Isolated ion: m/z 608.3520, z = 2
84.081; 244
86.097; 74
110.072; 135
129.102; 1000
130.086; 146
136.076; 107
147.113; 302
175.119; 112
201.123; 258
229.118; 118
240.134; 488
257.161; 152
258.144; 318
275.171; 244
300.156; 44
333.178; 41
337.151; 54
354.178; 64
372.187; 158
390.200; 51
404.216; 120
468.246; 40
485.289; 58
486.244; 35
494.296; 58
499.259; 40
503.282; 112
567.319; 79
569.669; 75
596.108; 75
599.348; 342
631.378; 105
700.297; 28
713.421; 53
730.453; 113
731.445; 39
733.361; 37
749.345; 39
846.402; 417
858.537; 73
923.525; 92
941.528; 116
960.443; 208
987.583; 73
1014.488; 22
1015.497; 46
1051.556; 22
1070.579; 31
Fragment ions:
y1 +K: 147.113
y2 +Q: 275.171
y3 +D: 390.200
y4 +L: 503.282
y5 +K: 631.378
y6 +V: 730.453
y7 +K: 858.537
y8 +E: 987.583
y8(2+): 494.296
b2 +EV: 229.118
b6: 713.421
b8 +LD: 941.528
y1-H2O: 129.102
y1-NH3: 130.086
y2-H2O: 257.161
y2-NH3: 258.144
y3-H2O: 372.187
y8-H2O(2+): 485.289
b4-H2O: 468.246
b5-H2O: 567.319
b8-H2O: 923.525
a2: 201.123
precursor-H2O(2+): 599.348
immonium K-NH3: 84.081
immonium L/I: 86.097
Best candidate: EVEKVKLDQK, very strong
PTMs: none | Precursor error: +2.0 ppm | Explained intensity: 66% | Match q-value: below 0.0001 | Taxon: Mus musculus | Order not shown by the fragments: E1-V2

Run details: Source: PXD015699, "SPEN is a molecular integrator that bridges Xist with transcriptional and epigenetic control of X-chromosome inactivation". The material is from Mus musculus. Experimental condition: material: nuclear extract; extract: GFP-trap immunoprecipitate. Enzyme used for proteolysis: trypsin. Acquired on Q Exactive HF-X with HCD.